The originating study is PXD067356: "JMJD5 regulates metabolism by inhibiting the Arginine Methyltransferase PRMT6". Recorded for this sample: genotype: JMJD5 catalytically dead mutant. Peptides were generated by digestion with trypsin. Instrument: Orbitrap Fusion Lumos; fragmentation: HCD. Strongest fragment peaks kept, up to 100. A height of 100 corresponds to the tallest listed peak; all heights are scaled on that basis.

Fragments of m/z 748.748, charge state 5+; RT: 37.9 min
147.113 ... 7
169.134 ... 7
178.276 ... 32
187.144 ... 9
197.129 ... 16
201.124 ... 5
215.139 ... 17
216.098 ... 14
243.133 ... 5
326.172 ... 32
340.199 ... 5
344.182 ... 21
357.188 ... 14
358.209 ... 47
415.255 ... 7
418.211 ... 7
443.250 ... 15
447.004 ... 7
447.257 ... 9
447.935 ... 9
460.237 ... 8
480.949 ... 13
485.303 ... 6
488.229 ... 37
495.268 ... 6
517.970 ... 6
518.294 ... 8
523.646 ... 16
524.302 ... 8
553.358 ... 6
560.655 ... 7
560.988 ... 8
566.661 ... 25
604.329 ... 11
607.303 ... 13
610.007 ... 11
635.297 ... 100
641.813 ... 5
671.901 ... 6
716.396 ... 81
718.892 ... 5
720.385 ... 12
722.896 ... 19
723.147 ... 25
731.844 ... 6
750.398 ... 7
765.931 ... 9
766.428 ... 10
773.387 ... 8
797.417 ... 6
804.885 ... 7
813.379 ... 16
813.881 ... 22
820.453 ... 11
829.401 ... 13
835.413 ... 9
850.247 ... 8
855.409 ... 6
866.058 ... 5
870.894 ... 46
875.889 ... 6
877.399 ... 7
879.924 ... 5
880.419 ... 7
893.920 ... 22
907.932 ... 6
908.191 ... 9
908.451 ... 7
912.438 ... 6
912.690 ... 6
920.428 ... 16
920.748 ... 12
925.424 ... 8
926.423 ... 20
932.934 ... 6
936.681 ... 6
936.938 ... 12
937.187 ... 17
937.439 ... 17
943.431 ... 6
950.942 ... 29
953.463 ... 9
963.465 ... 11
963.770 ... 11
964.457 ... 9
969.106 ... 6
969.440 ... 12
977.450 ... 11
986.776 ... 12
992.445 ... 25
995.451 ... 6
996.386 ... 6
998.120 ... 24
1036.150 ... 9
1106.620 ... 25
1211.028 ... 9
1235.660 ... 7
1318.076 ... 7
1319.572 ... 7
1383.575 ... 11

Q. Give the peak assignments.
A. 147.113 -> y1 | 358.209 -> y3 | 495.268 -> y4 | 731.844 -> y11++ | 813.379 -> y12++ | 870.894 -> y13++ | 920.428 -> y14++ | 977.450 -> y15++ | 877.399 -> y20+++ | 926.423 -> y21+++ | 969.106 -> y22+++ | 998.120 -> y23+++ | 357.188 -> b3 | 488.229 -> b4 | 635.297 -> b5 | 835.413 -> b7 | 418.211 -> b7++ | 963.465 -> b8 | 829.401 -> b13++ | 893.920 -> b14++ | 950.942 -> b15++ | 340.199 -> y3-H2O | 1211.028 -> b19-NH3++ | 460.237 -> a4 | 607.303 -> a5 | 813.881 -> y12++ iso1 | 969.440 -> y22+++ iso1

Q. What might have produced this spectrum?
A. RAEMFLSQFNRYNENVDYC[Carbamidomethyl]RYPEYVHPNK (confident)